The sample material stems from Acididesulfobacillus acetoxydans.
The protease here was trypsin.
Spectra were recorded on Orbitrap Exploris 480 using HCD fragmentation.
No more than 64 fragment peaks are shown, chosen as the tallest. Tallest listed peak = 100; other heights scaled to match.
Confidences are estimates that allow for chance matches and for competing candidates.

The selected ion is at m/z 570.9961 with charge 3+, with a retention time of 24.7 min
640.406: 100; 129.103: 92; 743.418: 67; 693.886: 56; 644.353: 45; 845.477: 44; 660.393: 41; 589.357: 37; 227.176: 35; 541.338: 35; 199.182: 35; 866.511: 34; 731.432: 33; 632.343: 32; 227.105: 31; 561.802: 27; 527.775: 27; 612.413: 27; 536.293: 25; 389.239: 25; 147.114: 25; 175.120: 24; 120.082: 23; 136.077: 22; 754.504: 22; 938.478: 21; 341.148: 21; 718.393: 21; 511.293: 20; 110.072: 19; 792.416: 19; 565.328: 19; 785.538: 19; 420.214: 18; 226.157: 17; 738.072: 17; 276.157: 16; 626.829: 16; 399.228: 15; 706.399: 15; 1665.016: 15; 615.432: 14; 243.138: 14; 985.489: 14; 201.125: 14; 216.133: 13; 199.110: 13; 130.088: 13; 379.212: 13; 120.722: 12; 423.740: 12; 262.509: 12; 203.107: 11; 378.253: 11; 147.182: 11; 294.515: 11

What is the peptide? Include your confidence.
{"KLLADVPENAATVIEK": 0.99}

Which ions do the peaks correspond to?
y1-H2O 129.103 | y1-NH3 130.088 | y1 147.114 | y2 276.157 | int. PEN 341.148 | y3 389.239 | int. LADV 399.228 | y10-NH3++ 527.775 | y10++ 536.293 | b5 541.338 | p-NH3+++ 565.328 | y5 589.357 | a6 612.413 | b6 640.406 | y6 660.393 | y7 731.432 | y8 845.477 | b8 866.511

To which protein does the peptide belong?
Hemerythrin HHE cation binding domain protein (DEACI_0744, A0A8S0WLN5), residues 186 to 201.

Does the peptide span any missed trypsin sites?
Uncut after K1; total 1.

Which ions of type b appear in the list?
b5, b6 and b8.